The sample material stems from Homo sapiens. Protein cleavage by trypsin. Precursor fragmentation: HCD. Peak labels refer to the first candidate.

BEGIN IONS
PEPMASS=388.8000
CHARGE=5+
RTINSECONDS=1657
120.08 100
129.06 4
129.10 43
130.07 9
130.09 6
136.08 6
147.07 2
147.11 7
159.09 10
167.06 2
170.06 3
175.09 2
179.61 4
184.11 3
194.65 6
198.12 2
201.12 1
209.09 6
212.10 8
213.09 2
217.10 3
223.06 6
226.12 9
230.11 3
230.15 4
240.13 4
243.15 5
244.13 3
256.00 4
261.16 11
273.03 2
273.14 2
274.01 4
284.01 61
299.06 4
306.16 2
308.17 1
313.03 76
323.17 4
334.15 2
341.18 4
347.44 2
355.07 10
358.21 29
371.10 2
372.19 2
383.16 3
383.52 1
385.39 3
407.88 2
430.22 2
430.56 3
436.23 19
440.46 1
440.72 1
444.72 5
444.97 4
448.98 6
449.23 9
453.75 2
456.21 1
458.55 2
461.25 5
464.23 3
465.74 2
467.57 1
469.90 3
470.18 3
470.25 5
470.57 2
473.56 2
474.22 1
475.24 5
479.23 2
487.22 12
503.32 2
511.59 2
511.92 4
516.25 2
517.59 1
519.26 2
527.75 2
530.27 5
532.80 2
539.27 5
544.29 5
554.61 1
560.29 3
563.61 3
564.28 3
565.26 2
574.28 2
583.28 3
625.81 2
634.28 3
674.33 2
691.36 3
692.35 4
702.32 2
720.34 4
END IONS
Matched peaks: y1 at 147.11, y2 at 261.16, y3 at 358.21, y3++ at 179.61, y4 at 544.29, y5 at 691.36, y8++ at 539.27, y10+++ at 436.23, y12+++ at 517.59, y13+++ at 560.29, b4 at 519.26, b5 at 634.28, y1-H2O at 129.10, y1-NH3 at 130.09, y2-H2O at 243.15, y2-NH3 at 244.13, y3-NH3 at 341.18, y5-NH3 at 674.33, y7-H2O++ at 465.74, y8-H2O++ at 530.27, p-NH3^5 at 385.39, int NKE at 372.19, int NKED at 487.22, immonium F at 120.08, immonium W at 159.09
Likeliest peptide: FNKEDTKEEKFWPNK (90%)
Chemical formula: C89H130N22O27
Calculated monoisotopic mass: 1938.9476 Da
Explained intensity: 44%
Backbone bonds with an ion: 10 of 14
Protein: Serpin B3 (SERPINB3, P29508)
Organism: Homo sapiens
Measured neutral mass: 1938.964 Da
Order taken from the database: F1-N2, T6-K7, E8-K10